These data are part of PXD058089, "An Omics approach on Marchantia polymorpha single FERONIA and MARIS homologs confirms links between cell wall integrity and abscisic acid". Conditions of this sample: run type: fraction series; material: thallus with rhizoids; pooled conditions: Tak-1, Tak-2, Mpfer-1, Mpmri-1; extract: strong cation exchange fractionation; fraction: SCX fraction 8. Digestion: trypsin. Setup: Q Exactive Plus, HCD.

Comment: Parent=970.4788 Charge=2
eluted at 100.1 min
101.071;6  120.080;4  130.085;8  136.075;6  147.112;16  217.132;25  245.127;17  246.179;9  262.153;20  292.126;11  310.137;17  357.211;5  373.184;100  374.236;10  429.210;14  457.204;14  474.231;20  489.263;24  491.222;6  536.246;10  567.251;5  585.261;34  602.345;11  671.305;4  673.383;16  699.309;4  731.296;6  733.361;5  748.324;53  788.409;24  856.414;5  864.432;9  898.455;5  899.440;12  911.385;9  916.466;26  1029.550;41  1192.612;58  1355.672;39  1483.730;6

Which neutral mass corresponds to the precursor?
1938.943 Da, where the mass equals 2 times (m/z − 1.00728).

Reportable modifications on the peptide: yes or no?
Yes, namely cyclisation to pyroglutamate on the N-terminus.

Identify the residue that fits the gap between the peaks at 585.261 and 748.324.
The gap amounts to 163.063; the matching residue is tyrosine (Y) at residue mass 163.063.

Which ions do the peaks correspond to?
immonium Q = 101.071, immonium F = 120.080, y1-17 = 130.085, immonium Y = 136.075, y1 = 147.112, internal PF-28 = 217.132, internal PF = 245.127, y2 = 246.179, b3-18 = 292.126, b3 = 310.137, y3-17 = 357.211, internal PFQ = 373.184, y3 = 374.236, a4 = 429.210, b4 = 457.204, internal TPFQ = 474.231, y4 = 489.263, internal PFQY = 536.246, b5-18 = 567.251, b5 = 585.261, y5 = 602.345, y6 = 673.383, internal PFQYY = 699.309, b6-17 = 731.296, y12-18^2+ = 733.361, b6 = 748.324, y7 = 788.409, y14^2+ = 864.432, y8-18 = 898.455, y8-17 = 899.440, b7 = 911.385, y8 = 916.466, y9 = 1029.550, y10 = 1192.612, y11 = 1355.672, y12 = 1483.730

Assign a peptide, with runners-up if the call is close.
(pyro)-QTPFQYYLQDALDQVK
Confidence: 99%

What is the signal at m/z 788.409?
The peak at m/z 788.409 is assigned to y7, which represents the last 7 residues (DALDQVK), charge 1+.

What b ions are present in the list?
b3, b4, b5, b6 and b7.